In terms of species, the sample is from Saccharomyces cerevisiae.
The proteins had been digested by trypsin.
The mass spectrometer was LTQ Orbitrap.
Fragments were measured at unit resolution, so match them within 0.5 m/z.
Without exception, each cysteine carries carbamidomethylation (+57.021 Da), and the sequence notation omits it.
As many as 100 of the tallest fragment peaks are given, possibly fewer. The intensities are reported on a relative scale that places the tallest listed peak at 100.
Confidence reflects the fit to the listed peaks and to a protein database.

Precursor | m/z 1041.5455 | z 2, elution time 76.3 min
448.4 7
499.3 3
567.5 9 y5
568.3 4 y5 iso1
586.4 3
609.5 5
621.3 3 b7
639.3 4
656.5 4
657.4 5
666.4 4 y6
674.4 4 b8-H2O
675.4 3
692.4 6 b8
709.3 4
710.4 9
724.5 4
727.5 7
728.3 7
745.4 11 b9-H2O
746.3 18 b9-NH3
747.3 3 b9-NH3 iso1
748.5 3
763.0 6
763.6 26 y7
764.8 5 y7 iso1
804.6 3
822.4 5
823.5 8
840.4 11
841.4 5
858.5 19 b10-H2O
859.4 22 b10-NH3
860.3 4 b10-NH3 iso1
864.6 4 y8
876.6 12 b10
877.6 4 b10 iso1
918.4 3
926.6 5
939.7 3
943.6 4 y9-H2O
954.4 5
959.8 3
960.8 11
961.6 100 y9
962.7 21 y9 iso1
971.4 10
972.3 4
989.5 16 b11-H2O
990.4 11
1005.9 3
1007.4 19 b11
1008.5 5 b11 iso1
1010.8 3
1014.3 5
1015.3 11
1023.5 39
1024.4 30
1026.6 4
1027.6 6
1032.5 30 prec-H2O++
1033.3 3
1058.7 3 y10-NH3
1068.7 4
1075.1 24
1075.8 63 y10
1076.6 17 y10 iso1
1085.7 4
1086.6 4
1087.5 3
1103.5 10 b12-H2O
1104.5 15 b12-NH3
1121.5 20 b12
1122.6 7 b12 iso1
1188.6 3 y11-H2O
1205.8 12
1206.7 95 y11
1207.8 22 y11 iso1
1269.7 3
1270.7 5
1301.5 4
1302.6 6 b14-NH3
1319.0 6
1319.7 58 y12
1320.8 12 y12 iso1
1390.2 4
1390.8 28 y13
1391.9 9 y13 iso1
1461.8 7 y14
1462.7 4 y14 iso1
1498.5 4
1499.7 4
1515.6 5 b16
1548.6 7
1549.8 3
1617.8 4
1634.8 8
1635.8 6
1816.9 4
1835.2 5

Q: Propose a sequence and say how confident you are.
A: QGSSSSSAAIMNPTPVLTVTK[Label:13C(6)] [0.99]

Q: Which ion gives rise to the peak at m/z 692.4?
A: The signal at m/z 692.4 corresponds to b8, namely the first 8 residues (QGSSSSSA), charge 1+.

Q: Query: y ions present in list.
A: y5, y6, y7, y8, y9, y10, y11, y12, y13 and y14.

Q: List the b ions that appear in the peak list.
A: b7, b8, b10, b11, b12 and b16.